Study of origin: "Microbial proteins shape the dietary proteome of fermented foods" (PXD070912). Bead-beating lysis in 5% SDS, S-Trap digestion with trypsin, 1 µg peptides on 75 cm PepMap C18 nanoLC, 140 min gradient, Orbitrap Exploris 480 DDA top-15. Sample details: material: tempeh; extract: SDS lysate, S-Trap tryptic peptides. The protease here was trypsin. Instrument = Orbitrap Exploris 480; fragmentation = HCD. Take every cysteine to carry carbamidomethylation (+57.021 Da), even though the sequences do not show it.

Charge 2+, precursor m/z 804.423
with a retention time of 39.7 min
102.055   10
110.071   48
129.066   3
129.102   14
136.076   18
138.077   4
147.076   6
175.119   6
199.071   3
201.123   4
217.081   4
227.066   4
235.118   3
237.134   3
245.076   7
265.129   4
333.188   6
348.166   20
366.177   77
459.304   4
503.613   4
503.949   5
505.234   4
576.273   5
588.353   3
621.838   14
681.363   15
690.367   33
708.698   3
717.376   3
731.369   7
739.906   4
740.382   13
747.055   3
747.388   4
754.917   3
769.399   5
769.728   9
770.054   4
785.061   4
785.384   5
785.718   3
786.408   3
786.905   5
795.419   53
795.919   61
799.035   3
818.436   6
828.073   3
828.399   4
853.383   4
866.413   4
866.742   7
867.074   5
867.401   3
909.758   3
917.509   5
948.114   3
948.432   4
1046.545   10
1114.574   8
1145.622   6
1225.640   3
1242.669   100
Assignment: EVHPVEVTEEGVRK
Posterior probability: 0.99
Monoisotopic mass: 1606.8315 Da
Measured neutral mass: 1606.831 Da
Peak identities:
102.06,a1
110.07,H immonium
129.10,y1-18
201.12,a2
235.12,HP internal
237.13,VH internal
348.17,b3-18
366.18,b3
459.30,y4
621.84,y11^2+
681.36,y12-18^2+
690.37,y12^2+
731.37,b13^2+
739.91,y13^2+
795.42,parent-18^2+
795.92,parent-18^2+ 13C
818.44,y7
917.51,y8
1046.55,y9
1145.62,y10
1225.64,y11-17
1242.67,y11